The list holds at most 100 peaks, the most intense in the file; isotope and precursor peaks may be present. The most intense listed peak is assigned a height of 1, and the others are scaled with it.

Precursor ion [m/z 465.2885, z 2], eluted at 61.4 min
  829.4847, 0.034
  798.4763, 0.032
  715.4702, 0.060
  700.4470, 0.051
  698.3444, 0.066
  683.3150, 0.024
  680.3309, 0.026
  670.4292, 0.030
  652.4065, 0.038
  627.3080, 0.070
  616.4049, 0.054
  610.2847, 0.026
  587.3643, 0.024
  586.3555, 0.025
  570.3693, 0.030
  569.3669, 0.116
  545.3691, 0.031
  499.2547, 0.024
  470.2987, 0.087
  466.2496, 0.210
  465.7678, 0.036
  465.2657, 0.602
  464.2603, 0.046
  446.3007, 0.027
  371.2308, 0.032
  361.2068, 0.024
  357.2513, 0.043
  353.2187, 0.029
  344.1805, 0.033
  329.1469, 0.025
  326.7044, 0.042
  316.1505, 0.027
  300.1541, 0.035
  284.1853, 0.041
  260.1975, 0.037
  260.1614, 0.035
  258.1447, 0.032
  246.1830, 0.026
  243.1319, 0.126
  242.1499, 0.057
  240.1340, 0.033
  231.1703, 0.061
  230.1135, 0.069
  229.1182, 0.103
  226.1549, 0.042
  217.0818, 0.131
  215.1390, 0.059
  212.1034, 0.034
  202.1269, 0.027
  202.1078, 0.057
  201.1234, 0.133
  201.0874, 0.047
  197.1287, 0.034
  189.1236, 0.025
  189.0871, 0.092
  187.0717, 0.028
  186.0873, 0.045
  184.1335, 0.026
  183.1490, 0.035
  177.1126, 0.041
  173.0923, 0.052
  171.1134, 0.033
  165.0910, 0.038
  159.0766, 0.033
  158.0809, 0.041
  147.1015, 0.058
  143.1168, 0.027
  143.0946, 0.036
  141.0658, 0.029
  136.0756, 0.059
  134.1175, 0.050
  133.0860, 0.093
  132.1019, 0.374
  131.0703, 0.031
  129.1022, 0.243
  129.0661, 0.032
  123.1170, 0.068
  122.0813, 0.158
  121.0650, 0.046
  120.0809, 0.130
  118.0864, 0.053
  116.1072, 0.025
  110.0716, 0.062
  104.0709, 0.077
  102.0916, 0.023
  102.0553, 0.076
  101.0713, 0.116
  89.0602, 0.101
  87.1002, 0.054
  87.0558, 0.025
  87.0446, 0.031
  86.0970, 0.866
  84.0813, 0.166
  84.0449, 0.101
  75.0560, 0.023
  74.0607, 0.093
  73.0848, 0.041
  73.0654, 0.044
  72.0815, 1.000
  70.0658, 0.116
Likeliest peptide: KELVVTQL
Estimated confidence: 99%
Chemical formula: C42H76N10O13
Explained intensity: 44%
Bond coverage: 6 of 7
Protein: ATP-dependent 6-phosphofructokinase, platelet type (PFKP, Q01813)
Protein positions: 289-296
Neutral mass: 928.562 Da
Residues whose order the peaks leave open: K1-E2
Annotation:
y1 132.1019
y2 260.1614
y3 361.2068
b2 258.1447
b3 371.2308
b4 470.2987
b5 569.3669
b7 798.4763
y2-H2O 242.1499
y2-NH3 243.1319
y3-NH3 344.1805
b2-H2O 240.1340
b3-H2O 353.2187
b6-H2O 652.4065
b6-H2O^2 326.7044
imm(V) 72.0815
imm(T) 74.0607
imm(E-H2O) 84.0449
imm(K-NH3) 84.0813
imm(L/I) 86.0970
imm(Q) 101.0713
imm(E) 102.0553
imm(V)+i 73.0848
imm(L/I)+i 87.1002
b5+i 570.3693

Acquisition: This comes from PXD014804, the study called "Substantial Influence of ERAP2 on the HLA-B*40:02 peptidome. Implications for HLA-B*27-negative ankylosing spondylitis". The sample analysed here came from Homo sapiens. Recorded for this sample: strain: HMy2.C1R transfected with HLA-B*40:02; material: B lymphoblastoid cells; extract: HLA class I-bound peptides (W6/32 immunoaffinity, acid elution). Prep note: protease digestion skipped. Instrument: Q Exactive (fragmentation by HCD).